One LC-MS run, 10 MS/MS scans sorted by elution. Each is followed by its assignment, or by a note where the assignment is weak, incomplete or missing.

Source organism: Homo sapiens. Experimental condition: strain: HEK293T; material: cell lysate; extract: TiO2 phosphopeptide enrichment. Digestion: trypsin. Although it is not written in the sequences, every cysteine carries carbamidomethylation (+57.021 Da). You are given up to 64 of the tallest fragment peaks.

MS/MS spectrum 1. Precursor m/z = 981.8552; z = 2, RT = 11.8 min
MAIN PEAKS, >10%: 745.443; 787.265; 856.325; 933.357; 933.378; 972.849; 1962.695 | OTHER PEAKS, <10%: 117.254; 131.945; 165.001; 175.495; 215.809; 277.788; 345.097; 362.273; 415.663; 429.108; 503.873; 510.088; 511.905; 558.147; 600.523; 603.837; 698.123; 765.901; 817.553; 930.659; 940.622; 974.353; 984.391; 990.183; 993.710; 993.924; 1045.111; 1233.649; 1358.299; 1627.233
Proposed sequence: no confident match

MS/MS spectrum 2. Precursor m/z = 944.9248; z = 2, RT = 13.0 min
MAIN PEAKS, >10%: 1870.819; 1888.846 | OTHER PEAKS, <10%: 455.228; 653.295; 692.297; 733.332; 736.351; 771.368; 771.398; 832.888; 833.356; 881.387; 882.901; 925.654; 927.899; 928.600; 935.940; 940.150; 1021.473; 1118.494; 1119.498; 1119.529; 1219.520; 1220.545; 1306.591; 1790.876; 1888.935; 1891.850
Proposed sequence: QPASAQSTPSTTPHSS[Phospho]PK (uncertain, 45%); or QPASAQSTPSTT[Phospho]PHSSPK (outside chance, 25%); or QPASAQSTPSTTPHS[Phospho]SPK (outside chance, 15%)
Too few site-determining ions to place the modification firmly.
Marked peaks, taking the likeliest candidate: 455.228 b5, 653.295 b7-17, 771.368 b8, 833.356 y7, 935.940 precursor-18^2, 1118.494 y10, 1119.498 y10 13C, 1219.520 y11, 1306.591 y12, 1888.846 precursor

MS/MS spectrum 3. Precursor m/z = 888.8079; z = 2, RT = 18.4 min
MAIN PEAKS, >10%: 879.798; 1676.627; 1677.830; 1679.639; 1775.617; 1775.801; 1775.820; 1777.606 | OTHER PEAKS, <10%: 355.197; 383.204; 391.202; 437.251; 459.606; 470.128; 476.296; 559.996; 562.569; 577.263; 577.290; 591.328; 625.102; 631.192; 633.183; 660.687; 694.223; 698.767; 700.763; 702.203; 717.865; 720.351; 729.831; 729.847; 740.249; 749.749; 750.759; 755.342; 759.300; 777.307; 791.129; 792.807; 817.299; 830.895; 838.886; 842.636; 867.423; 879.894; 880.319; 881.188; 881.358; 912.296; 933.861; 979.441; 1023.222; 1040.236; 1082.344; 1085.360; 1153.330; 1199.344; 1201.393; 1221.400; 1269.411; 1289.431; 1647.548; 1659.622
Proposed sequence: no peptide assigned

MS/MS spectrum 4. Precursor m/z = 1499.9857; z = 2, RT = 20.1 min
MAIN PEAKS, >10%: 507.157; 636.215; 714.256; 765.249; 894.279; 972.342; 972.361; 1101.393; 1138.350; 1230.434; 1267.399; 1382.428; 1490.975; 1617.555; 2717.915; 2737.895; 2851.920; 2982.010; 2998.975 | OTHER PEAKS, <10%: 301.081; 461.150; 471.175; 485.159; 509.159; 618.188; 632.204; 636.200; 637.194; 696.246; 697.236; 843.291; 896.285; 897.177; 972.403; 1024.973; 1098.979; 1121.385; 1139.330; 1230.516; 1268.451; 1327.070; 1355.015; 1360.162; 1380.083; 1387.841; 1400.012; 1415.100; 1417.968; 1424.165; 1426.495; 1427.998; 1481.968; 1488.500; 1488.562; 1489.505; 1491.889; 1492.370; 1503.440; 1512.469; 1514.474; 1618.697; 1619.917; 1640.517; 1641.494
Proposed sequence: no reliable match

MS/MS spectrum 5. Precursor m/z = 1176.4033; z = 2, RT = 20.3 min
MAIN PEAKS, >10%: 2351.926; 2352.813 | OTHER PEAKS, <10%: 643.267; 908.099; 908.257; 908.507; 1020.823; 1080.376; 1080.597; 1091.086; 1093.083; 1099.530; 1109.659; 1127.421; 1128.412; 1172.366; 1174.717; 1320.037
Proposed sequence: not identified

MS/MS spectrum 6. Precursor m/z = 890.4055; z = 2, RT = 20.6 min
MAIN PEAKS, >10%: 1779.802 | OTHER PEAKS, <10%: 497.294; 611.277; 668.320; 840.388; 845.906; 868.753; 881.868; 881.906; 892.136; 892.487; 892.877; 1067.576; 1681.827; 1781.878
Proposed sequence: not identified

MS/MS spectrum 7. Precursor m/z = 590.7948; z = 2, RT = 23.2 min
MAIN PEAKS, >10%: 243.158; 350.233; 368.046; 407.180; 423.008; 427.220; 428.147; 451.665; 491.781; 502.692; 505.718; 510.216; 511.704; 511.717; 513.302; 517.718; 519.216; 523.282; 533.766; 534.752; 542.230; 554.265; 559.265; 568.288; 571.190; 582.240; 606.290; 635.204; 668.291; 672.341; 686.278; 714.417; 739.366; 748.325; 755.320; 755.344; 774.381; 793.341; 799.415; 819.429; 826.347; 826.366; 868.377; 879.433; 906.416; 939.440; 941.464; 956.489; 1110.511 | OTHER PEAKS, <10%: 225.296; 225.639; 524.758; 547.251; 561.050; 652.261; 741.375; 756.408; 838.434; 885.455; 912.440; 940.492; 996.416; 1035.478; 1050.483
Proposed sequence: LQIASDENYK (probable, 85%)
Marked peaks: 513.302 b5, 668.291 y5, 739.366 b7-18, 755.320 y6, 939.440 y8

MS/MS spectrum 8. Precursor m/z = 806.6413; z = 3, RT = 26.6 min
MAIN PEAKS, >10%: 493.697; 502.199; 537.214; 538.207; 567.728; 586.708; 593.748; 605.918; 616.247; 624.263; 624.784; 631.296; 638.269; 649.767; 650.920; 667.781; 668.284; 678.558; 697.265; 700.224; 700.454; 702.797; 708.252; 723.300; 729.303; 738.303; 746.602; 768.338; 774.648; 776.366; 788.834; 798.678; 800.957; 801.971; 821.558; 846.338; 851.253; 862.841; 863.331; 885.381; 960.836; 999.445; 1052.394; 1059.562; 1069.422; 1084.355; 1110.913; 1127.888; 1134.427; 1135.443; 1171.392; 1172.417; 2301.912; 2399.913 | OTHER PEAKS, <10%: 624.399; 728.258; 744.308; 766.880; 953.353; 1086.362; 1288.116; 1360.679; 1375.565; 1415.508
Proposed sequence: RDDIEDGDSMISSAT[Phospho]S[Phospho]DTGSAK (outside chance, 25%); or RDDIEDGDSMISSATS[Phospho]DTGS[Phospho]AK (outside chance, 15%); or RDDIEDGDSMISSATS[Phospho]DT[Phospho]GSAK (outside chance, 10%); or RDDIEDGDSMISS[Phospho]ATS[Phospho]DTGSAK (outside chance, 10%)
Too few site-determining ions to place the modification firmly.
Marked peaks, taking the likeliest candidate: 493.697 b9-17^2, 502.199 b9^2, 537.214 y11-98^2, 567.728 b10^2, 593.748 y12-98^2, 624.263 b11^2, 667.781 b12^2, 702.797 y14-98^2, 708.252 y13^2, 728.258 y7-17, 738.303 b14-17^2, 744.308 b6, 800.957 precursor-17^3, 846.338 y17-98^2, 1084.355 y10, 1127.888 b21-17^2, 1134.427 b10, 1171.392 y11, 1415.508 y13

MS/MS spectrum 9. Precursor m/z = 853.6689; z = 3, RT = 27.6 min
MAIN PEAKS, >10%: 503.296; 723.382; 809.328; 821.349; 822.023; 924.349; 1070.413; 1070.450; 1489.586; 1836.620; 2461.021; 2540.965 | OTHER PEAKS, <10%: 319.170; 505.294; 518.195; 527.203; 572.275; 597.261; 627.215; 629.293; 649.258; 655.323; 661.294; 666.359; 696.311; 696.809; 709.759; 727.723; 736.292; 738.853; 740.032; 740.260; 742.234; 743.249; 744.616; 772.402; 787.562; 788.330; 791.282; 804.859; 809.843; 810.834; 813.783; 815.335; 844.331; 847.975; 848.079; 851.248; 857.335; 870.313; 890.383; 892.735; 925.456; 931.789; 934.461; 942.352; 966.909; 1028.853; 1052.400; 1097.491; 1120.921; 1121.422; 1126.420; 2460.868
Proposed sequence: SRS[Phospho]ESDLSQPES[Phospho]DEEGYALSGR (uncertain, 45%); or SRSES[Phospho]DLSQPES[Phospho]DEEGYALSGR (outside chance, 25%); or S[Phospho]RSESDLSQPES[Phospho]DEEGYALSGR (outside chance, 15%)
Too few site-determining ions to place the modification firmly.
Marked peaks, taking the likeliest candidate: 319.170 y3, 503.296 y5, 527.203 b9-17^2, 627.215 b5, 666.359 y6, 696.311 y13-98^2, 696.809 y13-98^2 13C, 723.382 y7, 736.292 y13-18^2, 742.234 b6, 809.328 y14^2, 844.331 y15-17^2, 924.349 b8-18, 942.352 b8, 966.909 y17^2, 1028.853 b17^2, 1052.400 b9-18, 1070.413 b9, 1120.921 b19^2, 1121.422 b19^2 13C, 1489.586 y13, 1836.620 b15

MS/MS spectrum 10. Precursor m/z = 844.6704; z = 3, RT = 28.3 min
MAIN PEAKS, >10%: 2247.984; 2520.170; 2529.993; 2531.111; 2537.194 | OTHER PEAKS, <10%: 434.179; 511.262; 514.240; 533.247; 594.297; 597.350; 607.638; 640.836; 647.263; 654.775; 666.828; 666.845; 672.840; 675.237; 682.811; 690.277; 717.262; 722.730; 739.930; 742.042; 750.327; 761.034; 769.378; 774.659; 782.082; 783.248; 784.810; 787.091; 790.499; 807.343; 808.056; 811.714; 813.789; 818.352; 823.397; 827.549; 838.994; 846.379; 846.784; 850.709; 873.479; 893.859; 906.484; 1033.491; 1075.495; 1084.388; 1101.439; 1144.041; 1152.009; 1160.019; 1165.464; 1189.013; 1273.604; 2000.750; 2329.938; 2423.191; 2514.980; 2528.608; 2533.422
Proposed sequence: MAETVDTSEMVNGATEQRTS[Phospho]S[Phospho]K (outside chance, 20%); or MAETVDTSEMVNGAT[Phospho]EQRTSS[Phospho]K (outside chance, 10%); or MAETVDTSEMVNGAT[Phospho]EQRTS[Phospho]SK (outside chance, 10%); or MAETVDTSEMVNGATEQRT[Phospho]SS[Phospho]K (outside chance, 10%)
Too few site-determining ions to place the modification firmly.
Marked peaks, taking the likeliest candidate: 514.240 b5-18, 647.263 b6, 784.810 y13^2, 838.994 precursor-17^3, 1101.439 b20-17^2, 1152.009 y21-98^2, 1165.464 y20^2, 2000.750 y17, 2329.938 y20